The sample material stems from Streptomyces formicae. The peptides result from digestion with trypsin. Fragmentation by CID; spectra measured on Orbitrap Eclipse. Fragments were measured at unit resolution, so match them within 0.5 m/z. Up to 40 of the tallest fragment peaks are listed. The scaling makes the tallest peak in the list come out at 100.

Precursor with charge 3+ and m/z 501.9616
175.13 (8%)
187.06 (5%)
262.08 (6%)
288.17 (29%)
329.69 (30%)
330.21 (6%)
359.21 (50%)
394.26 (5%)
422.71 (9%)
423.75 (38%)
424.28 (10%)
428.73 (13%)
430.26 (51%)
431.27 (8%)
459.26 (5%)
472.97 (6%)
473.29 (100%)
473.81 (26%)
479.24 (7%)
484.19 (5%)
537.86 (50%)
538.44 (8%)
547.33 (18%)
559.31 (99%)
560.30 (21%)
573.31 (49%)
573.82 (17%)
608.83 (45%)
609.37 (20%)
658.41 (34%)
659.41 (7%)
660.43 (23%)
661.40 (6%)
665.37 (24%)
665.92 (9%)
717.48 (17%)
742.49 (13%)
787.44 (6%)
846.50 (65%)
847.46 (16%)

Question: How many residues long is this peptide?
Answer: Residue count: 11.

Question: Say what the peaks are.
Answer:
* 175.13 = y1
* 288.17 = y2
* 329.69 = y6++
* 359.21 = y3
* 394.26 = y7++
* 422.71 = y8++
* 423.75 = b5++
* 430.26 = y4
* 431.27 = y4 iso1
* 473.29 = b6++
* 479.24 = y9++
* 537.86 = b7++
* 547.33 = b2
* 559.31 = y5
* 560.30 = y5 iso1
* 573.31 = b8++
* 608.83 = b9++
* 658.41 = y6
* 659.41 = y6 iso1
* 660.43 = b3
* 661.40 = b3 iso1
* 665.37 = b10++
* 717.48 = b4
* 787.44 = y7
* 846.50 = b5
* 847.46 = b5 iso1

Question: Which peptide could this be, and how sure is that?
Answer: (tmtpro)-IELGEVEAAIR
P(correct): 99%

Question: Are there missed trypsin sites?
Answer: None present.